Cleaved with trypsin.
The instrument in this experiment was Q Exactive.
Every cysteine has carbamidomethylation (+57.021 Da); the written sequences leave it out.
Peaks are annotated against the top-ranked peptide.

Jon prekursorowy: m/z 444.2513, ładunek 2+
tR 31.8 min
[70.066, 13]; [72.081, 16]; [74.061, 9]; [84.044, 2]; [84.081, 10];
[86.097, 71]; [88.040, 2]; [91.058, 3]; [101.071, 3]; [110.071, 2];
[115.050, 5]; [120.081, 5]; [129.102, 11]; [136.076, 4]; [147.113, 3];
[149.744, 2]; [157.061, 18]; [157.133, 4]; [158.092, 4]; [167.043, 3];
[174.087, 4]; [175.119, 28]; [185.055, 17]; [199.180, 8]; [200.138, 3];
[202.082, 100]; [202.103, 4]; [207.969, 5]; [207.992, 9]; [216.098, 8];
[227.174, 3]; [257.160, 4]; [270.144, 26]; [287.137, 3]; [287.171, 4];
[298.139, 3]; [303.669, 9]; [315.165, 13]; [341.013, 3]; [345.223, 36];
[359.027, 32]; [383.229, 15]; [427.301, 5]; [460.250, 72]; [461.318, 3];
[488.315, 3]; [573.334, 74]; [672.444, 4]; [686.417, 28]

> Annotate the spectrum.
72.08 immonium V, 86.10 immonium L/I, 88.04 immonium D, 158.09 y1-NH3, 174.09 a2, 175.12 y1, 185.06 b2-NH3, 199.18 internal II-CO, 202.08 b2, 227.17 internal II, 257.16 y2-NH3, 287.17 y5^2+, 298.14 b3-NH3, 315.17 b3, 345.22 y3, 460.25 y4, 573.33 y5, 686.42 y6

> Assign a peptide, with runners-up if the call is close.
SNIIDAVR
Estimated confidence: 99%

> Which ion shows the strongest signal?
The peak at m/z 202.082 is b2: the first 2 residues (SN), charge 1+.

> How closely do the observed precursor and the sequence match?
Referenced to the computed m/z of 444.2509, the error is +0.9 ppm.

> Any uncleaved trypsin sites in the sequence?
No missed sites.

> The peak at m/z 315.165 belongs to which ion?
The peak at m/z 315.165 is the ion b3, which here means the first 3 residues (SNI), charge 1+.